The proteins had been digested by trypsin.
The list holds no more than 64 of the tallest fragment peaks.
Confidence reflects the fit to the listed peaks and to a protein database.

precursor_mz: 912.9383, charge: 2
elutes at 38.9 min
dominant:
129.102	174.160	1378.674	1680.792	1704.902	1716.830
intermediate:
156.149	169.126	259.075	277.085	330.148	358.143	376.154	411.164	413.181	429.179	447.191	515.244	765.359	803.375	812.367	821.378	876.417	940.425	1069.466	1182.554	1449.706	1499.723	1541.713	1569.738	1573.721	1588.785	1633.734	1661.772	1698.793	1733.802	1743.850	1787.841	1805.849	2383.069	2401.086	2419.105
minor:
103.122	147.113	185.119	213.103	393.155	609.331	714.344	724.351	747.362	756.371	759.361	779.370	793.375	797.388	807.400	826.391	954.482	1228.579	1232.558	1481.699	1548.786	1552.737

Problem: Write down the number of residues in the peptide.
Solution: The peptide is 16 residues long.

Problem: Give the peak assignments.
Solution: y1 +K at 147.113 | y6 at 724.351 | y8 +SE at 940.425 | y9 +E at 1069.466 | y10 +L at 1182.554 | y12 +PV at 1378.674 | y13 +A at 1449.706 | y14 +V at 1548.786 | b2 +EM(+15.99) at 277.085 | b3 +V at 376.154 | b4 +A at 447.191 | y1-H2O at 129.102 | b2-H2O at 259.075 | b3-H2O at 358.143 | b4-H2O at 429.179 | b14-CH4SO at 1499.723

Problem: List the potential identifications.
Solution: EM(+15.99)VAPVLESEDALYDK (0.90)

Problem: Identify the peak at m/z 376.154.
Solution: That peak, m/z 376.154, is b3: the first 3 residues (EMV), charge 1+.

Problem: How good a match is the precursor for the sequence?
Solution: Error in ppm: +6.7 (calculated m/z 912.9322).

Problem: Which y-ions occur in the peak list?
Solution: y1, y6, y8, y9, y10, y12, y13 and y14.